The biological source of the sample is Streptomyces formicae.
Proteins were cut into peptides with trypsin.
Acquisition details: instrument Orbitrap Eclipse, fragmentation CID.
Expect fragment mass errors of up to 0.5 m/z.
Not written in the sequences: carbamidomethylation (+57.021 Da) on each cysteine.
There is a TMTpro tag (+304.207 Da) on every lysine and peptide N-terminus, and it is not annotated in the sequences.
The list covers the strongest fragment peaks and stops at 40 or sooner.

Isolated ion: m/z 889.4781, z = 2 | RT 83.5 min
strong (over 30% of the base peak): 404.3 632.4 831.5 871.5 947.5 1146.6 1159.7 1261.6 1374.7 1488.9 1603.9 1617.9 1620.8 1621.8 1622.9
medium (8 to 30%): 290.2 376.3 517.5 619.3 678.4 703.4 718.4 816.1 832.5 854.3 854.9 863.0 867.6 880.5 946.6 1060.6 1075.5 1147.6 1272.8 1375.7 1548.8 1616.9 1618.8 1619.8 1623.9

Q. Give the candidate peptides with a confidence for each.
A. VLDAEDLVITDDR
Match probability: 99%
Other possibilities: none close

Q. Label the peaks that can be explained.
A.
290.2 y2
376.3 a1
404.3 b1
517.5 b2
619.3 y5
632.4 b3
703.4 b4
718.4 y6
831.5 y7
832.5 b5
880.5 p-H2O(2+)
946.6 y8
947.5 b6
1060.6 b7
1075.5 y9
1146.6 y10
1147.6 y10 13C
1159.7 b8
1261.6 y11
1272.8 b9
1374.7 y12
1375.7 y12 13C
1488.9 b11
1603.9 b12

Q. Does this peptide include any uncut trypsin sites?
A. None present.

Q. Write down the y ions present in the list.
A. y2, y5, y6, y7, y8, y9, y10, y11 and y12.